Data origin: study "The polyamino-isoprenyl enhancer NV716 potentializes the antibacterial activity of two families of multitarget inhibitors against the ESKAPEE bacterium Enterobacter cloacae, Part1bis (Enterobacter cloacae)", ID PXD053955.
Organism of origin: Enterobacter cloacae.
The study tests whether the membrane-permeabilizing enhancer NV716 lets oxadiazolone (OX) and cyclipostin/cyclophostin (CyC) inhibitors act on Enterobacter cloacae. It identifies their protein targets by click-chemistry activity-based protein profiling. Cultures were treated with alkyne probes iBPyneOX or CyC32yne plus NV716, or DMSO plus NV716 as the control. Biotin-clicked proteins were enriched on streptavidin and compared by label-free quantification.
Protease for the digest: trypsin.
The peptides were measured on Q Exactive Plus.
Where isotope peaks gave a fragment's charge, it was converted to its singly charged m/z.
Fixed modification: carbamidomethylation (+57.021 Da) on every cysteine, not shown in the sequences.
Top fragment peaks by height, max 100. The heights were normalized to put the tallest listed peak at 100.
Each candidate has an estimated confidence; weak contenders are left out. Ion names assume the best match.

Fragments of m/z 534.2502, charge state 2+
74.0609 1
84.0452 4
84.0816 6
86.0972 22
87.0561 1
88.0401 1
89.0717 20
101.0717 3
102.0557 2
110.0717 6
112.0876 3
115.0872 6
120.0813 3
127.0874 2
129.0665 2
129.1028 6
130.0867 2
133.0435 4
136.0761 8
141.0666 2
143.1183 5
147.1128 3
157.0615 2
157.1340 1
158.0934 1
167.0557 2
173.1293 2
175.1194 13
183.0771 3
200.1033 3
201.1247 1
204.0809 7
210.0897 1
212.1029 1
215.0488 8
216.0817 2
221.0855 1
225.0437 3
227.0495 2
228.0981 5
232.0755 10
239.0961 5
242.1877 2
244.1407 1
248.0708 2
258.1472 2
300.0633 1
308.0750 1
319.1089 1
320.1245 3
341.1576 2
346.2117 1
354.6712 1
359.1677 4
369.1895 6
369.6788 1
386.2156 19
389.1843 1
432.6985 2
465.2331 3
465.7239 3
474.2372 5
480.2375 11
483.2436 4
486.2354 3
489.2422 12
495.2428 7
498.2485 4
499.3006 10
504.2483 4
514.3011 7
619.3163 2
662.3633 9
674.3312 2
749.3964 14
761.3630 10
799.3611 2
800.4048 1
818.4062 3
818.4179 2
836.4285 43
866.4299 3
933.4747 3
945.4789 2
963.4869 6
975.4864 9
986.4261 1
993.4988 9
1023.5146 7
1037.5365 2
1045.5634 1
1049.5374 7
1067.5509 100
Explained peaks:
* 175.1194 = y1 +R
* 386.2156 = y3 +PN
* 499.3006 = y4 +L
* 662.3633 = y5 +Y
* 749.3964 = y6 +S
* 836.4285 = y7 +S
* 232.0755 = b2 +AC
* 319.1089 = b3 +S
* 158.0934 = y1-NH3
* 369.1895 = y3-NH3
* 818.4179 = y7-H2O
* 204.0809 = a2
* 86.0972 = Imm-L/I
* 87.0561 = Imm-N
* 112.0876 = Imm-R-NH3
* 133.0435 = Imm-C(cam)
* 136.0761 = Imm-Y
Sequence: ACSSYLPNR [0.99]
Formula: C44H70N14O15S
Intensity explained: 32%
Bonds covered: 6 of 8
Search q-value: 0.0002
Neutral mass: 1066.486 Da